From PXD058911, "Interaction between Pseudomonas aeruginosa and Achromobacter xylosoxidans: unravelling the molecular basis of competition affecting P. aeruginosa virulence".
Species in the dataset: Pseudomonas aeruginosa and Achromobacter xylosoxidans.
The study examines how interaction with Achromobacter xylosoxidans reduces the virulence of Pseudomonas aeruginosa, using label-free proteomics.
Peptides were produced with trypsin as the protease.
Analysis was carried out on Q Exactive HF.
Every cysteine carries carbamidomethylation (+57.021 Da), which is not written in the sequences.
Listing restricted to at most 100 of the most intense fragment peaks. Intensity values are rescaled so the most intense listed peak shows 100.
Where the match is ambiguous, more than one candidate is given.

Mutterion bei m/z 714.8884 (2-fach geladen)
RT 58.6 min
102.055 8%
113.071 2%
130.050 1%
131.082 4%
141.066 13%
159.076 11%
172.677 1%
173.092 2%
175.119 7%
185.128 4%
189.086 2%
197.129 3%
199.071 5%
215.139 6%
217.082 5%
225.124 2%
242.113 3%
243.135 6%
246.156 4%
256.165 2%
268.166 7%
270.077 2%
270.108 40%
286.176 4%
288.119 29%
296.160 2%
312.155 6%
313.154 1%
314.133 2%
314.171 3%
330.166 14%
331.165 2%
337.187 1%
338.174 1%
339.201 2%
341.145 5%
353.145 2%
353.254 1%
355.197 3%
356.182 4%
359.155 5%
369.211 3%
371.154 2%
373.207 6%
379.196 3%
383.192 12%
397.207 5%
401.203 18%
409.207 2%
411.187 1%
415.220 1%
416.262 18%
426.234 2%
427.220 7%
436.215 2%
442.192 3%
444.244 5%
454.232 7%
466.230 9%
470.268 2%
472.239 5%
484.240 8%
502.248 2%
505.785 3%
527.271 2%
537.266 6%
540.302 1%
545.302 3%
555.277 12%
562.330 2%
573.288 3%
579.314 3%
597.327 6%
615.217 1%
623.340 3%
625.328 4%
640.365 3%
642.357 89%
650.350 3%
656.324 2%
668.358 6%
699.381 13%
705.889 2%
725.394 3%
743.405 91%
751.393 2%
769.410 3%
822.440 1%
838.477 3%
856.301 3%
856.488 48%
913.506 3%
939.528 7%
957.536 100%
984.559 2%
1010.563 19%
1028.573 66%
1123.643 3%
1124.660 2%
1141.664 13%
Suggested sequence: ASELATLTPEGLAR (high, 99%)
PTMs: none | Molecular formula: C61H105N17O22 | Calculated mass: 1427.7620 Da | Mass error: +0.2 ppm | Explained intensity: 84% | Protein: Secreted exoenzyme S (exoS, G3XDA1)
Fragment annotation:
ion	m/z
imm. E	102.06
a2+	131.08
b2-H2O+	141.07
b2+	159.08
AT internal	173.09
y1+	175.12
LA internal	185.13
SE-CO internal	189.09
TL-H2O internal	197.13
SE-H2O internal	199.07
TL internal	215.14
SE internal	217.08
EL-H2O internal	225.12
EL internal	243.14
y2+	246.16
LAT-H2O internal	268.17
b3-H2O+	270.11
LAT internal	286.18
b3+	288.12
ELA-H2O internal	296.16
SEL-H2O internal	312.16
ELA internal	314.17
SEL internal	330.17
a4+	373.21
b4-H2O+	383.19
PEGL internal	397.21
b4+	401.20
ELAT internal	415.22
y4+	416.26
a5+	444.24
b5-H2O+	454.23
y9-H2O++	470.27
b5+	472.24
y10-H2O++	505.79
y5+	545.30
b6-H2O+	555.28
y11-H2O++	562.33
b6+	573.29
y6-NH3+	625.33
y6+	642.36
b7-H2O+	668.36
precursor-H2O++	705.89
y7-H2O+	725.39
y7+	743.41
b8-H2O+	769.41
y8-H2O+	838.48
y8+	856.49
y9-H2O+	939.53
y9+	957.54
y10-H2O+	1010.56
y10+	1028.57
y11-H2O+	1123.64
y11+	1141.66